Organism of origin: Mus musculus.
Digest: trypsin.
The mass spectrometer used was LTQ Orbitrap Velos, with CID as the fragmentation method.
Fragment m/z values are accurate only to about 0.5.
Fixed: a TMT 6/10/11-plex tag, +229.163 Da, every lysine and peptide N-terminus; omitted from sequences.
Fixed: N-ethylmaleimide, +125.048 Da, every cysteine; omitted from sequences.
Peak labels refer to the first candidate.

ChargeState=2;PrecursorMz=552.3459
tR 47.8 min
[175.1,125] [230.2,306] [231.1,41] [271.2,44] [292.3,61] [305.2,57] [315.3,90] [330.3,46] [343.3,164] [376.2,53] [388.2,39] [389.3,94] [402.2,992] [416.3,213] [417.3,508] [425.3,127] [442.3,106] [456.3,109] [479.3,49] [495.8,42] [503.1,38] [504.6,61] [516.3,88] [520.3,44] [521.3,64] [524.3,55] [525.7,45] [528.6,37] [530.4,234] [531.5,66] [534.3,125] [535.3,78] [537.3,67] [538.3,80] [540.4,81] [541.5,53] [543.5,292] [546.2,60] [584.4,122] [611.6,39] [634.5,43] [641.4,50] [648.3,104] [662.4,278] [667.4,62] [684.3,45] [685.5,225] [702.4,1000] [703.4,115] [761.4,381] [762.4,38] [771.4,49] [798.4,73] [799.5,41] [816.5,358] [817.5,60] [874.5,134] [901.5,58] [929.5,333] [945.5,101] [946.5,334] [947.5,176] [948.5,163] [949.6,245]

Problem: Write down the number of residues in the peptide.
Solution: Residue count: 7.

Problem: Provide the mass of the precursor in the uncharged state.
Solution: Result 1102.677 Da; calc: (m/z − 1.00728) × 2.

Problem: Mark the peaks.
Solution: y1 (175.1); y4 (520.3); y5 (648.3); y6 (761.4); b1 (343.3); b2 (456.3); b3 (584.4); b4 (685.5); b5 (816.5); b6 (929.5); y2-NH3 (271.2); y3-NH3 (402.2); b4-H2O (667.4); b5-H2O (798.4); a1 (315.3); precursor-H2O²⁺ (543.5); y6 iso1 (762.4); b5 iso1 (817.5)

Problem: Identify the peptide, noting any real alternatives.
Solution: ILQTMLR
Posterior probability: 0.99

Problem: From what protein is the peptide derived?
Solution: Integrator complex subunit 4 (Ints4, Q8CIM8), residues 799 to 805.

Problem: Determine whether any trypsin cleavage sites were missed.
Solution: None.